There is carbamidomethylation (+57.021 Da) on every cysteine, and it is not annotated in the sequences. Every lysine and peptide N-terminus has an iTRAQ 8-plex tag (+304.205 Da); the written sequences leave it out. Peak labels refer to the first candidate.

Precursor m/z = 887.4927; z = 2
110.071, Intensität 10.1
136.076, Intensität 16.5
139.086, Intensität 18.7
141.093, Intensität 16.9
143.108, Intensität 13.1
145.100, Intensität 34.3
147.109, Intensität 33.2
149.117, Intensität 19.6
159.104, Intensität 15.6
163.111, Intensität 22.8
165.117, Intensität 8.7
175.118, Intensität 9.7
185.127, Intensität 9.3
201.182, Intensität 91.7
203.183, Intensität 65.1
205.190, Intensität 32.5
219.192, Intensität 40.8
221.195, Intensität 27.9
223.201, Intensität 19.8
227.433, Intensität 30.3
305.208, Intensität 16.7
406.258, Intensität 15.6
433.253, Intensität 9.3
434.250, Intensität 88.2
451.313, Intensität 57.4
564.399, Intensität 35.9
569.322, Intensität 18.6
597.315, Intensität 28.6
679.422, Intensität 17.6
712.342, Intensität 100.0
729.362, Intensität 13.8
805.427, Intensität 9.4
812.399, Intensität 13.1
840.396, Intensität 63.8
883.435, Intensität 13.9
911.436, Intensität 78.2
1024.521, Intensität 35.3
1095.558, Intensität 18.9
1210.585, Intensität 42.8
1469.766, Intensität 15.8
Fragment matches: y1 +K (451.313); y2 +L (564.399); y3 +D (679.422); b1 +E (434.250); b2 +Y (597.315); b3 +D (712.342); b4 +Q (840.396); b5 +A (911.436); b6 +L (1024.521); b7 +A (1095.558); b8 +D (1210.585); a1 (406.258); a2 (569.322); a4 (812.399); a5 (883.435); int AL (185.127); immonium Y (136.076)
Likeliest peptide: EYDQALADLK
Confidence in the match: almost certain
PTMs: only the fixed ones
Monoisotopic mass: 1772.9770 Da
Precursor error: -3.5 ppm
Share of listed intensity explained: 53%
Source protein: Peptidyl-prolyl cis-trans isomerase D (PPID, A0A452E5T3)
Position in protein: 322-331
Organism: Capra hircus
Order not shown by the fragments: none

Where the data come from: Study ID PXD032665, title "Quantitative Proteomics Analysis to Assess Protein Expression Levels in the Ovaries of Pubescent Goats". Sample origin: Capra hircus. Sample conditions: strain: Anhui white goat; material: ovary; itraq mix: prepubertal and pubertal ovaries. Proteolysis was carried out with trypsin. MS used: Q Exactive HF.